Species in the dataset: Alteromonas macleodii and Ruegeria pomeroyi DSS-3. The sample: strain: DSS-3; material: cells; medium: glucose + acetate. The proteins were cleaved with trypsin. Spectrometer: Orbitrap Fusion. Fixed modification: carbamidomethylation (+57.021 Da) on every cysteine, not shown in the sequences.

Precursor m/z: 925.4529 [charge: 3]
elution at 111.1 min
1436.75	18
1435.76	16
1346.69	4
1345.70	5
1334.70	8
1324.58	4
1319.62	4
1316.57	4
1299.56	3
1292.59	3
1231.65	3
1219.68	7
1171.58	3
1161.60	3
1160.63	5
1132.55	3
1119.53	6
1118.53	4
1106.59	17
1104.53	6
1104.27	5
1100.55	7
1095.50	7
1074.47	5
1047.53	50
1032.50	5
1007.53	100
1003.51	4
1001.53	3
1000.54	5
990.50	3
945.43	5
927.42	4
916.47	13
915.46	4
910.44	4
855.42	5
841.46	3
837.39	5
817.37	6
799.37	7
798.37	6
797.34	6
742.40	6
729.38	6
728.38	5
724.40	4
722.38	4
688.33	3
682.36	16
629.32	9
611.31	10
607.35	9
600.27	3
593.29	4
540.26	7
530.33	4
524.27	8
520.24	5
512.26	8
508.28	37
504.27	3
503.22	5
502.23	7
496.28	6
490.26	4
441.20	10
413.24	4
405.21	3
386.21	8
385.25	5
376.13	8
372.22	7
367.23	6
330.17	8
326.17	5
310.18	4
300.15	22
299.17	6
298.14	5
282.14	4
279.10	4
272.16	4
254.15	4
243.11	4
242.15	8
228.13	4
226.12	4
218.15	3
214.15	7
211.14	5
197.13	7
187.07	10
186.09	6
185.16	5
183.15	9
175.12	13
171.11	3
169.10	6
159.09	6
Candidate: QLYDPAEGAENQINAIPLDDVPTYK
Conf.: 99%
Elemental formula: C123H188N30O43 | Bonds covered: 17 of 24 | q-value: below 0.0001 | Protein match: DNA polymerase III subunit alpha (dnaE, Q5LVP4) | Location: 591-615 | Measured neutral mass: 2773.337 Da
Ion assignments: 1047.53 [y9] | 508.28 [y4] | 441.20 [int(PLDD)] | 607.35 [y5] | 242.15 [b2] | 524.27 [y9^2] | 214.15 [a2] | 540.26 [int(PLDDV)] | 799.37 [b7-H2O] | 502.23 [b4-H2O] | 1119.53 [y21-NH3^2] | 817.37 [b7] | 299.17 [int(INA)] | 520.24 [b4] | 326.17 [int(PLD)] | 1345.70 [y12] | 503.22 [b4-NH3] | 945.43 [b9] | 1074.47 [b10] | 1160.63 [y10] | 298.14 [int(PAE)] | 837.39 [y7] | 310.18 [y2] | 722.38 [y6] | 1316.57 [b12] | 927.42 [b9-H2O] | 915.46 [y16^2] | 490.26 [y4-H2O] | 405.21 [b3] | 1231.65 [y11] | 688.33 [b6] | 600.27 [b5-NH3] | 1299.56 [b12-NH3]
Another precursor seems to contribute: EGLITDLVPLDAVHAER/2 at m/z 924.50, with 175.12 [y1] | 187.07 [b2] | 300.15 [b3] | 413.24 [b4] | 512.26 [y4] | 629.32 [b6] | 682.36 [y6] | 742.40 [b7] | 841.46 [b8] | 1007.53 [y9] | 1106.59 [y10] | 1219.68 [y11] | 1334.70 [y12] | 1435.76 [y13]